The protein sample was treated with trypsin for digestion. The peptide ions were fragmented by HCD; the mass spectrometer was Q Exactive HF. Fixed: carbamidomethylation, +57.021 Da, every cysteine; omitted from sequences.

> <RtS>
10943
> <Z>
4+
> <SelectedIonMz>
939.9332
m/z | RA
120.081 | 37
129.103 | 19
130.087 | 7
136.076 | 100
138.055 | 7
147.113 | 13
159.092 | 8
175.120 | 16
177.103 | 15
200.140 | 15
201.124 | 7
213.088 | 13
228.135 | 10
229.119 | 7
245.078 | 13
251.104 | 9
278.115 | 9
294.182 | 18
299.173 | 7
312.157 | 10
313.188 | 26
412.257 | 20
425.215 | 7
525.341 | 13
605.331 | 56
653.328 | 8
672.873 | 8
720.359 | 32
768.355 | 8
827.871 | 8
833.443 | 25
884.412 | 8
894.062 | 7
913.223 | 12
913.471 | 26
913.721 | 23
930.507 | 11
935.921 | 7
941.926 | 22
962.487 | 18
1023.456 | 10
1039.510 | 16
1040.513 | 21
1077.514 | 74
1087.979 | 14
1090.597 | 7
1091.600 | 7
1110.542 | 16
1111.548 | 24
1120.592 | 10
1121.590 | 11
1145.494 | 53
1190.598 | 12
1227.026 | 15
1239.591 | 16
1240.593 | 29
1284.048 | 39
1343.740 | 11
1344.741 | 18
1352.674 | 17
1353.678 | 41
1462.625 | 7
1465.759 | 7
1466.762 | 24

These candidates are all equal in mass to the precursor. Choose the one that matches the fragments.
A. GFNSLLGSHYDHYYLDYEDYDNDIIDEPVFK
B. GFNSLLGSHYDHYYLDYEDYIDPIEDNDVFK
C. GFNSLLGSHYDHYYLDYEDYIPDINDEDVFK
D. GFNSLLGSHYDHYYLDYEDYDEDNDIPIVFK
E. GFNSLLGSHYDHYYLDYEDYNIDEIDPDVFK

Result: E, GFNSLLGSHYDHYYLDYEDYNIDEIDPDVFK. Count the b and y ions that match: 10 for A, 10 for B, 10 for C, 10 for D and 18 for E.

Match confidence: 99%
Ion assignments:
  120.08 F immonium
  129.10 y_1-18
  130.09 y_1-17
  136.08 Y immonium
  147.11 y_1
  177.10 a_2
  200.14 NI-28 internal
  201.12 SL internal
  213.09 DP internal
  228.14 NI internal
  229.12 LD internal
  245.08 ED internal
  278.12 YN internal
  294.18 y_2
  312.16 PDV internal
  605.33 y_5
  720.36 y_6
  827.87 b_14^2
  833.44 y_7
  884.41 b_15^2
  894.06 b_22^3
  941.93 b_16^2
  962.49 y_8
  1023.46 b_17^2
  1077.51 y_9
  1087.98 b_18^2
  1145.49 b_19^2
  1190.60 y_10
  1227.03 b_20^2
  1284.05 b_21^2
  1462.63 b_24^2
Probable second peptide in the scan: IAQVILEATGLDVESYR, 2+, precursor 939.02. Ions: y_1 175.12, b_3 313.19, b_4 412.26, y_3 425.22, b_5 525.34, y_5 653.33, y_6 768.36, y_9 1039.51, y_10 1110.54, y_11 1239.59, y_12 1352.67, y_13 1465.76